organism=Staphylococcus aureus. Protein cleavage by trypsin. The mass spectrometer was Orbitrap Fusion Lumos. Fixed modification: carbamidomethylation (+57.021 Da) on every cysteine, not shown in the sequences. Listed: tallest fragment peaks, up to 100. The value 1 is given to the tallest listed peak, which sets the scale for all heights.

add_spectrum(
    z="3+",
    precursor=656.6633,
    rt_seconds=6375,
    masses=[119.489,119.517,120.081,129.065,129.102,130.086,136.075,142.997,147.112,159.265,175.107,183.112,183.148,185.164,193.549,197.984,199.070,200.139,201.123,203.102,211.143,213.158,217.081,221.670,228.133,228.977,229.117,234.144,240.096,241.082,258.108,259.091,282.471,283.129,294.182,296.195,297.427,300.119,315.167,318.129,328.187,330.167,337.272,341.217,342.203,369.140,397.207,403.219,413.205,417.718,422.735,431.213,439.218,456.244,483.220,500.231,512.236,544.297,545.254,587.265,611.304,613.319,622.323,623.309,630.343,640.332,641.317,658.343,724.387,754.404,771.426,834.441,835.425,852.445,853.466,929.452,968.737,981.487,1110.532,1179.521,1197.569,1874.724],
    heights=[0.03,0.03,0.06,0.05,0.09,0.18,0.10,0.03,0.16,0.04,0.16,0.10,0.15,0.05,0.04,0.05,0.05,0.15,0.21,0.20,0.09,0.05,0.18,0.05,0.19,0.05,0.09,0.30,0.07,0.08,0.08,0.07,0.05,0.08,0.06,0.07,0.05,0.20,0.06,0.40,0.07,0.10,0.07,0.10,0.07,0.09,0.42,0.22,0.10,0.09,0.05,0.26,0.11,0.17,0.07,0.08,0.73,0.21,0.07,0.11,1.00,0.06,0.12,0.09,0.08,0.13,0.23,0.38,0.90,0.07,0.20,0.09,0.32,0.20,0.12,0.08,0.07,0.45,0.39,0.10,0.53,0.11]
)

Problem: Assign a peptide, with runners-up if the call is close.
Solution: TTDILNISEEQLVDYSK
Confidence in the match: 99%

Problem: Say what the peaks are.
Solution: y1-18 (129.102) | y1-17 (130.086) | Imm-Y (136.075) | y1 (147.112) | a2 (175.107) | internal IS-18 (183.112) | internal LV-28 (185.164) | internal TD-18 (199.070) | internal LN-28 (200.139) | internal IS (201.123) | b2 (203.102) | internal LV (213.158) | internal TD (217.081) | internal LN (228.133) | internal DI (229.117) | y2 (234.144) | internal EQ-18 (240.096) | internal EE-18 (241.082) | internal EQ (258.108) | internal EE (259.091) | b3-18 (300.119) | internal NIS (315.167) | b3 (318.129) | internal LVD (328.187) | internal TDI (330.167) | internal ILN (341.217) | internal DIL (342.203) | y3 (397.207) | a4 (403.219) | b4-18 (413.205) | y7-18^2 (417.718) | b4 (431.213) | internal DILN (456.244) | y4 (512.236) | b5 (544.297) | y5 (611.304) | a6 (630.343) | b6-18 (640.332) | b6-17 (641.317) | b6 (658.343) | y6 (724.387) | b7-17 (754.404) | b7 (771.426) | y7-18 (834.441) | y7-17 (835.425) | y7 (852.445) | y8 (981.487) | y9 (1110.532) | y10 (1197.569)